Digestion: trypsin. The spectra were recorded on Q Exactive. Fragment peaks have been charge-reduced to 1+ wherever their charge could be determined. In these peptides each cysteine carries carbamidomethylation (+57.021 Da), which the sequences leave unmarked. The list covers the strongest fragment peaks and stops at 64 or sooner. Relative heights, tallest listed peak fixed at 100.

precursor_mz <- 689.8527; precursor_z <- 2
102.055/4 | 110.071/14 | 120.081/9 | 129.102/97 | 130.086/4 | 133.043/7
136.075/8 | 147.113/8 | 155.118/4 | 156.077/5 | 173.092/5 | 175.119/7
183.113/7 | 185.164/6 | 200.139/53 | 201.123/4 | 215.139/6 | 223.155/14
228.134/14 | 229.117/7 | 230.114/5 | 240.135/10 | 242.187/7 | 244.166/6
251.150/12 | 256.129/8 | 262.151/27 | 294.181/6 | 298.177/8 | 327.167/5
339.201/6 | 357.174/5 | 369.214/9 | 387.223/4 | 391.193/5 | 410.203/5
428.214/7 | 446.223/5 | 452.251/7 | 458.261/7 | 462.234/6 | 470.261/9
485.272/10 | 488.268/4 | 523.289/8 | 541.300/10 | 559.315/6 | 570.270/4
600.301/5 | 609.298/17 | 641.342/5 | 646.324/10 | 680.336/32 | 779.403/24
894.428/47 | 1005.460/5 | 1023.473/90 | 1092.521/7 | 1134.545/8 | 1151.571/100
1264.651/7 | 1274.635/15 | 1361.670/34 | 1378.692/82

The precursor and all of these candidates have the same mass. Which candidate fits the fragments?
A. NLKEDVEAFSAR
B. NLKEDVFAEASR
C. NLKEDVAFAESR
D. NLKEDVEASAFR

Option C.

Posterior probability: 99%
Fragment matches: Imm-E = 102.055, Imm-F = 120.081, y1 = 175.119, a2 = 200.139, b2 = 228.134, int. LK = 242.187, y2 = 262.151, b3-17 = 339.201, y3 = 391.193, y4 = 462.234, b4 = 485.272, b5 = 600.301, y5 = 609.298, y6 = 680.336, y7 = 779.403, y8 = 894.428, y9-18 = 1005.460, y9 = 1023.473, y10-17 = 1134.545, y10 = 1151.571, y11 = 1264.651, precursor = 1378.692